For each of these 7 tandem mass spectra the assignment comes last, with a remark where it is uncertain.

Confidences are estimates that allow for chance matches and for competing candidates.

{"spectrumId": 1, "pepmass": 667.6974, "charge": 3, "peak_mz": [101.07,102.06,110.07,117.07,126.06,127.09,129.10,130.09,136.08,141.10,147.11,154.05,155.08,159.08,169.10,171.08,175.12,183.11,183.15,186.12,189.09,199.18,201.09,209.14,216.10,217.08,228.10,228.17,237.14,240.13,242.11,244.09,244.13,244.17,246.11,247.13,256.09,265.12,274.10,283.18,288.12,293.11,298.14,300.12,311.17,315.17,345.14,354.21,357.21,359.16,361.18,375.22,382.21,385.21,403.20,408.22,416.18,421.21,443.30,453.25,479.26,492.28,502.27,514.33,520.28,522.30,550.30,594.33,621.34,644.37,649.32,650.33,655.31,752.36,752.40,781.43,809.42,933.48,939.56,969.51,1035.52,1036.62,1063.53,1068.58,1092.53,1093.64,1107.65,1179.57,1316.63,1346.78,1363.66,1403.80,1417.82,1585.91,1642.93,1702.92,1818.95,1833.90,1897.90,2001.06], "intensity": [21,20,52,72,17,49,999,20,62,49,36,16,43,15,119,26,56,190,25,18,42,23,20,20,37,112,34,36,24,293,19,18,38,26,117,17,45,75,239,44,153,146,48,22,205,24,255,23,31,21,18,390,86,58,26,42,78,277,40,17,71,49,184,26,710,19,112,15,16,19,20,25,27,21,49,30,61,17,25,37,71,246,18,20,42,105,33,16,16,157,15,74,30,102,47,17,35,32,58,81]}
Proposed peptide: [Carbamidomethyl]-SEAAPAAPAAAPPAEKAPAKK
Chance of being right: 40%
Other contenders: SE[Carbamidomethyl]AAPAAPAAAPPAEKAPAKK [35%]
Explained peaks, assuming the first: imm(E) (102.06), a1 (117.07), y1-H2O (129.10), y1-NH3 (130.09), y1 (147.11), a2 (246.11), b2-H2O (256.09), b2 (274.10), b3 (345.14), b4 (416.18), y4 (443.30), y5 (514.33), b7 (655.31), b8 (752.36), y9 (939.56), y10 (1036.62), y11 (1107.65), y14 (1346.78), y15 (1417.82), y17 (1585.91)

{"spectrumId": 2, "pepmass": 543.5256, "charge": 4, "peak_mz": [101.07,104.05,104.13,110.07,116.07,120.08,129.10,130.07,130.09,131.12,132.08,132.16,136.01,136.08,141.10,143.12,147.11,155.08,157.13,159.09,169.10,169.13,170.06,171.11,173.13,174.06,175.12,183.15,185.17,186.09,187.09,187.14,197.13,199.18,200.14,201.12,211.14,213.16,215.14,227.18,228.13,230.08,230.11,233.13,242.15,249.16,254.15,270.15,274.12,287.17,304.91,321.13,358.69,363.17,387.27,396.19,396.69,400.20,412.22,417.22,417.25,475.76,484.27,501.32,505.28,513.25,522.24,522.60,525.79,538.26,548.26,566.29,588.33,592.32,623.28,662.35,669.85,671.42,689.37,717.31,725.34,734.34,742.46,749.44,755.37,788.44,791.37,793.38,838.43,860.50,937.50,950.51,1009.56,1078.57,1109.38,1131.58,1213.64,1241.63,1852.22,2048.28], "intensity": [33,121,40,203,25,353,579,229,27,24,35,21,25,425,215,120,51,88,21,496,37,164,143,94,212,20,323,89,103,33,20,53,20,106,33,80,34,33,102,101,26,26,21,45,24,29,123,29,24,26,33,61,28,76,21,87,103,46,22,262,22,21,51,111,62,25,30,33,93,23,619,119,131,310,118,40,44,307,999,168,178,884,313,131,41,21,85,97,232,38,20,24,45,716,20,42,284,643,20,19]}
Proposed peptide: K[Carbamidomethyl]TLLDQHGQYPVWMNQR
Chance of being right: 30%
Other contenders: [Carbamidomethyl]-KTLLDQHGQYPVWMNQR [25%]; KTLLDQH[Carbamidomethyl]GQYPVWMNQR [5%]
Explained peaks, assuming the first: imm(Q) (101.07), imm(M) (104.05), imm(H) (110.07), imm(Y) (136.08), imm(W) (159.09), y1 (175.12), b2-NH3 (270.15), b2 (287.17), y3-NH3 (400.20), y3 (417.22), b8++ (475.76), y4 (548.26), b11++ (669.85), y5-NH3 (717.31), y5 (734.34), b8 (950.51), b9 (1078.57), a10 (1213.64), b10 (1241.63)

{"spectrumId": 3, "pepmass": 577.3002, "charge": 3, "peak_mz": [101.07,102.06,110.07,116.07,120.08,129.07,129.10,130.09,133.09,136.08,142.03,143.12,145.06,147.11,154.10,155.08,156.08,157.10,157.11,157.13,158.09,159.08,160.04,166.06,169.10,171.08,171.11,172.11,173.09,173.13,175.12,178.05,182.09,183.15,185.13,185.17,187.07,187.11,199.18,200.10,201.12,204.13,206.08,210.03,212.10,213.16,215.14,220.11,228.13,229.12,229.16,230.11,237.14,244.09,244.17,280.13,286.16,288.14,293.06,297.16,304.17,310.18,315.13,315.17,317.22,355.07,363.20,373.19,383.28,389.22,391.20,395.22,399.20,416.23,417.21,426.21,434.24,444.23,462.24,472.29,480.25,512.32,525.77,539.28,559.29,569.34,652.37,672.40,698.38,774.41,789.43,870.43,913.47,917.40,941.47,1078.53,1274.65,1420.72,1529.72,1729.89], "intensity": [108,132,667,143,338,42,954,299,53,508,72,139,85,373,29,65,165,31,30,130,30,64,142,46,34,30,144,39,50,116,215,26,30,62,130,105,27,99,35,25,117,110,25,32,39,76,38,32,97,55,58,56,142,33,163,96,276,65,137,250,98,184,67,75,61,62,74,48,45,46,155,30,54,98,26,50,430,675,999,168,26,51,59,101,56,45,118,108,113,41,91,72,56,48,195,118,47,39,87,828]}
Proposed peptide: RLLEGED[Carbamidomethyl]AHLTQYK
Chance of being right: 75%
Explained peaks: imm(Q) (101.07), imm(E) (102.06), imm(H) (110.07), y1-H2O (129.10), y1-NH3 (130.09), imm(Y) (136.08), y1 (147.11), y2 (310.18), b3 (383.28), y6++ (395.22), b8-H2O++ (462.24), b4 (512.32), y4 (539.28), b5 (569.34), y5 (652.37), b6 (698.38), y6 (789.43), b7 (870.43), a8 (913.47), b8 (941.47), b9 (1078.53), b11-H2O (1274.65), b12 (1420.72), prec (1729.89)

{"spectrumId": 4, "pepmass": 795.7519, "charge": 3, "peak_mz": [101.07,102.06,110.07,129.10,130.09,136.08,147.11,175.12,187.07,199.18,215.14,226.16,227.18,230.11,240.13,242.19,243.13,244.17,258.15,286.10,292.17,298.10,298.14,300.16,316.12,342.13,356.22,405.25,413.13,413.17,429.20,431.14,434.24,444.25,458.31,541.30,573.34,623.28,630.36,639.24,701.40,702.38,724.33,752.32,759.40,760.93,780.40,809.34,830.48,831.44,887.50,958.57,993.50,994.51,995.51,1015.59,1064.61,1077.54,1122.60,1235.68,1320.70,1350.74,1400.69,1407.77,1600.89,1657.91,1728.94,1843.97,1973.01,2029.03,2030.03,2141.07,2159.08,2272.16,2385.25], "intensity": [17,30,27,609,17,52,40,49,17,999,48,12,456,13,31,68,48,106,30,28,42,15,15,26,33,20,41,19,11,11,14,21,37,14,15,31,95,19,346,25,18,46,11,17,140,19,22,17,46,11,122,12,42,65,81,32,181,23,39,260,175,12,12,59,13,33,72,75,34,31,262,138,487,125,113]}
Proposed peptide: LLEGEDAHLTQYKK[Carbamidomethyl]EPVTTR
Chance of being right: 20%
Other contenders: LLEGEDAHLTQYKKE[Carbamidomethyl]PVTTR [20%]
Explained peaks, assuming the first: imm(Q) (101.07), imm(E) (102.06), imm(H) (110.07), imm(Y) (136.08), y1 (175.12), internal EG (187.07), a2 (199.18), internal LT (215.14), b2 (227.18), internal TQ (230.11), internal LE (243.13), internal YK (292.17), internal EGE-H2O (298.10), internal LEG (300.16), internal EGE (316.12), b3 (356.22), internal LEGE (429.20), internal EGED (431.14), y7++ (444.25), y5 (573.34), y6 (702.38), y12++ (760.93), y7 (887.50), y8 (1015.59), y11 (1407.77), y13 (1657.91), y14 (1728.94), y15 (1843.97), y16 (1973.01), y17 (2030.03), y18-H2O (2141.07), y18 (2159.08), y19 (2272.16), prec (2385.25)

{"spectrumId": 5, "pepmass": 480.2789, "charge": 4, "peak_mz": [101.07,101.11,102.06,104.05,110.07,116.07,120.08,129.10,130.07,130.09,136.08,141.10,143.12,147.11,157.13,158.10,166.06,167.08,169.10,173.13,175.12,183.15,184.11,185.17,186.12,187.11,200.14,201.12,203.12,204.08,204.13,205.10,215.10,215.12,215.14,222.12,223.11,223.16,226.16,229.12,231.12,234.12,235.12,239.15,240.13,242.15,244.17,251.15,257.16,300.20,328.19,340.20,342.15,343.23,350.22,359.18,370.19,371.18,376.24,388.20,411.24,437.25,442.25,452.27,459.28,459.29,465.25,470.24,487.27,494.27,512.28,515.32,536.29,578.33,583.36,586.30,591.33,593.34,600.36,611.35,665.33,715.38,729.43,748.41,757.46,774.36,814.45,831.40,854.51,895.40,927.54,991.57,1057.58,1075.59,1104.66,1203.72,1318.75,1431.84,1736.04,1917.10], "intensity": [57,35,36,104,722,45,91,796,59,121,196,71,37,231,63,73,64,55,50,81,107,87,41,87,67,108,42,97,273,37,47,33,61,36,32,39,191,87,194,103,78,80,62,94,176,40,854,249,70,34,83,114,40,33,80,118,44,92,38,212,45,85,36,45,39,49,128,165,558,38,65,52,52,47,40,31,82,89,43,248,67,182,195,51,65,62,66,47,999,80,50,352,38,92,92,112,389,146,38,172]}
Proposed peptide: KQMVIDVLHPGK[Carbamidomethyl]ATVPK
Chance of being right: 75%
Explained peaks: imm(Q) (101.07), a1 (101.11), imm(M) (104.05), imm(H) (110.07), y1-H2O (129.10), y1-NH3 (130.09), y1 (147.11), internal TV-CO (173.13), internal DV-CO (187.11), internal TV (201.12), internal MV-CO (203.12), internal DV (215.10), internal LH-CO (223.16), y2-H2O (226.16), internal ID (229.12), internal MV (231.12), internal HP (235.12), b2-H2O (239.15), b2-NH3 (240.13), y2 (244.17), internal LH (251.15), b2 (257.16), internal VID (328.19), internal PGK[Carbamidomethyl] (340.20), y3 (343.23), internal VLH (350.22), internal QMV (359.18), b3-H2O (370.19), b3-NH3 (371.18), b3 (388.20), internal PGK[Carbamidomethyl]A (411.24), a4 (459.28), internal DVLH (465.25), b4-NH3 (470.24), b4 (487.27), internal PGK[Carbamidomethyl]AT (512.28), y5 (515.32), b5 (600.36), internal PGK[Carbamidomethyl]ATV (611.35), b6 (715.38), y7 (757.46), b7 (814.45), y8 (854.51), b8 (927.54), y9 (991.57), y10 (1104.66), y11 (1203.72), y12 (1318.75), y13 (1431.84)

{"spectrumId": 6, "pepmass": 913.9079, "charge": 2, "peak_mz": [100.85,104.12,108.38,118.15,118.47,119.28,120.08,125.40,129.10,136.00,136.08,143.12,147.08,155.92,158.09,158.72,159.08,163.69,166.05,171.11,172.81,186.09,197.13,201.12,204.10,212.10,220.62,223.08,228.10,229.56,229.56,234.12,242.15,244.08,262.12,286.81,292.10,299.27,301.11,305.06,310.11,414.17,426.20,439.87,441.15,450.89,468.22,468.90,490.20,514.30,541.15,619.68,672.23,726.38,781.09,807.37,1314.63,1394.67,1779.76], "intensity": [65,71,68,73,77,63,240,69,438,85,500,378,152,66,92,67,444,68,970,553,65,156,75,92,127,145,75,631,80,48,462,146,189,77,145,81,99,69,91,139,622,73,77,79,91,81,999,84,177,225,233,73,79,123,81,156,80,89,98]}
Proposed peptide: IGASNMGPVGTGISGSMSGM[Oxidation]
Chance of being right: 90%
Formula: C72H123N21O28S3; Explained intensity: 37%; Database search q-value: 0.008; Organism: Mus musculus
Explained peaks: a2 (143.12), y2-CH4SO (159.08), y1 (166.05), b2 (171.11), y2 (223.08), b3 (242.15), y3-H2O (292.10), y3 (310.11), b5-NH3 (426.20), y4 (441.15), y7 (672.23)

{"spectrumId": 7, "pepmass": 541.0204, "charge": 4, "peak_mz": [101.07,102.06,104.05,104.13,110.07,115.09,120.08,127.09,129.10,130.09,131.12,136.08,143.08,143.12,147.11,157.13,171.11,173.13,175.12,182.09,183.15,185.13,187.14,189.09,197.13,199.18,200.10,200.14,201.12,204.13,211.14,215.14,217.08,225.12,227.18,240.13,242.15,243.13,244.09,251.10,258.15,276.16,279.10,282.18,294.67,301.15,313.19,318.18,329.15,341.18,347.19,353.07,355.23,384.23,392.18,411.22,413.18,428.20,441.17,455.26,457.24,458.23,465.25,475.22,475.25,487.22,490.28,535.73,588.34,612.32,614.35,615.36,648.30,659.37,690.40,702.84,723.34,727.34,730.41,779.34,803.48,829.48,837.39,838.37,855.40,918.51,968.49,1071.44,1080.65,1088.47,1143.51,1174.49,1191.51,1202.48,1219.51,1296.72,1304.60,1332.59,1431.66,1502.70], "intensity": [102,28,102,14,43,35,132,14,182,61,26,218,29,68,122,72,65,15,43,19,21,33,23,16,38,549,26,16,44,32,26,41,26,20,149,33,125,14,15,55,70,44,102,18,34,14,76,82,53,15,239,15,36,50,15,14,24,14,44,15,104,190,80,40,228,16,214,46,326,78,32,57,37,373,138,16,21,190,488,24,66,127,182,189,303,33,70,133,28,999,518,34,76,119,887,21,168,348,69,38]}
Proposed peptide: STDHPK[Carbamidomethyl]YSDMIVAAIQAEK
Chance of being right: 65%
Explained peaks: imm(Q) (101.07), imm(E) (102.06), imm(M) (104.05), imm(H) (110.07), internal AA-CO (115.09), y1-H2O (129.10), y1-NH3 (130.09), imm(Y) (136.08), internal AA (143.08), internal VA-CO (143.12), y1 (147.11), internal AI-CO (157.13), internal VA (171.11), internal AI (185.13), b2 (189.09), internal QA (200.10), internal TD (217.08), internal IQ (242.15), internal YS (251.10), y2-H2O (258.15), y2 (276.16), y5++ (294.67), internal AIQ (313.19), internal QAE (329.15), y3 (347.19), internal IVAA (355.23), internal AAIQ (384.23), a4 (413.18), b4 (441.17), y4-H2O (457.24), y4-NH3 (458.23), y16++++ (465.25), y4 (475.25), b8++ (487.22), b9-H2O++ (535.73), y5 (588.34), internal PK[Carbamidomethyl]YSD (648.30), y6 (659.37), b6 (723.34), y7 (730.41), internal PK[Carbamidomethyl]YSDM (779.34), y8 (829.48), b9-NH3 (1071.44), b9 (1088.47), a10 (1191.51), b10-NH3 (1202.48), b10 (1219.51), a11 (1304.60), b11 (1332.59), b12 (1431.66), b13 (1502.70)

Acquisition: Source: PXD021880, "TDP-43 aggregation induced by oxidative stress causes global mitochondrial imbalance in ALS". The specimen is from Mus musculus. Enzyme: trypsin. The spectra were recorded on Q Exactive HF. Where isotope peaks gave a fragment's charge, it was converted to its singly charged m/z.